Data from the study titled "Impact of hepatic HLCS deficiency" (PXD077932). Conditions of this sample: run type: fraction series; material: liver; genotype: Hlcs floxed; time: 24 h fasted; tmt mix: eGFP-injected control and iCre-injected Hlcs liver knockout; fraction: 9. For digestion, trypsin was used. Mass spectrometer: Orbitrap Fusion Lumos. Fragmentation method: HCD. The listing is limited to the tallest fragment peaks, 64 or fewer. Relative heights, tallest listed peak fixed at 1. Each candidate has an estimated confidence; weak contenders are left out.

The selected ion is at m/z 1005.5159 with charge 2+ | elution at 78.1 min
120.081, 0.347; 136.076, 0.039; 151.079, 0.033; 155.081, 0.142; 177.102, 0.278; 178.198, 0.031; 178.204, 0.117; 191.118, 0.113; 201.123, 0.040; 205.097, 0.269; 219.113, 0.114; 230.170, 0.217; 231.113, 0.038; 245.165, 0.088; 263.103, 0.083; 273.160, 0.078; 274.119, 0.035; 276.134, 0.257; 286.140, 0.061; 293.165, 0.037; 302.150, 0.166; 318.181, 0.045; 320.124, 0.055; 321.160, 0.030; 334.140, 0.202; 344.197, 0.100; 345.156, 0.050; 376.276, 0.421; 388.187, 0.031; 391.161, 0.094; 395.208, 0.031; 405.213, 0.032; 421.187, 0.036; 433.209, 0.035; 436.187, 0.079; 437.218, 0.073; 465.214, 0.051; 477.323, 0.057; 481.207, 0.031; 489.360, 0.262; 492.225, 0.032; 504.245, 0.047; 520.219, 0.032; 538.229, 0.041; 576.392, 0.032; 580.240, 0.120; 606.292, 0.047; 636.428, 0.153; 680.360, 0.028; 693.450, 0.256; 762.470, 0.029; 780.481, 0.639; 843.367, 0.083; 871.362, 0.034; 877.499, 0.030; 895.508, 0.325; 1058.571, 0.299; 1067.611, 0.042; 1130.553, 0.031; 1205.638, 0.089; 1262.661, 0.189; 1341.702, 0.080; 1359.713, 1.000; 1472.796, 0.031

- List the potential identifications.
  GFAFDIPGFYDSGFLK(tmt) 98%

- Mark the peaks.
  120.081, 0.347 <imm F>; 136.076, 0.039 <imm Y>; 151.079, 0.033 <n/a>; 155.081, 0.142 <internal PG>; 177.102, 0.278 <a2>; 178.198, 0.031 <n/a>; 178.204, 0.117 <n/a>; 191.118, 0.113 <internal FA-CO>; 201.123, 0.040 <n/a>; 205.097, 0.269 <b2>; 219.113, 0.114 <internal FA>; 230.170, 0.217 <tag ion>; 231.113, 0.038 <n/a>; 245.165, 0.088 <n/a>; 263.103, 0.083 <internal FD>; 273.160, 0.078 <n/a>; 274.119, 0.035 <n/a>; 276.134, 0.257 <b3>; 286.140, 0.061 <n/a>; 293.165, 0.037 <n/a>; 302.150, 0.166 <internal PGF>; 318.181, 0.045 <internal GFL>; 320.124, 0.055 <n/a>; 321.160, 0.030 <n/a>; 334.140, 0.202 <internal AFD>; 344.197, 0.100 <n/a>; 345.156, 0.050 <n/a>; 376.276, 0.421 <y1>; 388.187, 0.031 <n/a>; 391.161, 0.094 <n/a>; 395.208, 0.031 <n/a>; 405.213, 0.032 <internal SGFL>; 421.187, 0.036 <n/a>; 433.209, 0.035 <n/a>; 436.187, 0.079 <n/a>; 437.218, 0.073 <n/a>; 465.214, 0.051 <internal PGFY>; 477.323, 0.057 <n/a>; 481.207, 0.031 <internal FAFD>; 489.360, 0.262 <y2>; 492.225, 0.032 <n/a>; 504.245, 0.047 <n/a>; 520.219, 0.032 <b5-H2O>; 538.229, 0.041 <b5>; 576.392, 0.032 <n/a>; 580.240, 0.120 <internal PGFYD>; 606.292, 0.047 <n/a>; 636.428, 0.153 <y3>; 680.360, 0.028 <y10++>; 693.450, 0.256 <y4>; 762.470, 0.029 <y5-H2O>; 780.481, 0.639 <y5>; 843.367, 0.083 <n/a>; 871.362, 0.034 <n/a>; 877.499, 0.030 <y6-H2O>; 895.508, 0.325 <y6>; 1058.571, 0.299 <y7>; 1067.611, 0.042 <n/a>; 1130.553, 0.031 <n/a>; 1205.638, 0.089 <y8>; 1262.661, 0.189 <y9>; 1341.702, 0.080 <y10-H2O>; 1359.713, 1.000 <y10>; 1472.796, 0.031 <y11>

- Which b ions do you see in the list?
  b2, b3 and b5.

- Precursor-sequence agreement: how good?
  The mass error is +1.7 ppm, as the calculated m/z is 1005.5142.

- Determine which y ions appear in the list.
  y1, y2, y3, y4, y5, y6, y7, y8, y9, y10 and y11.

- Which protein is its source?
  Ribosyldihydronicotinamide dehydrogenase [quinone] (Nqo2, Q9JI75), residues 124 to 139.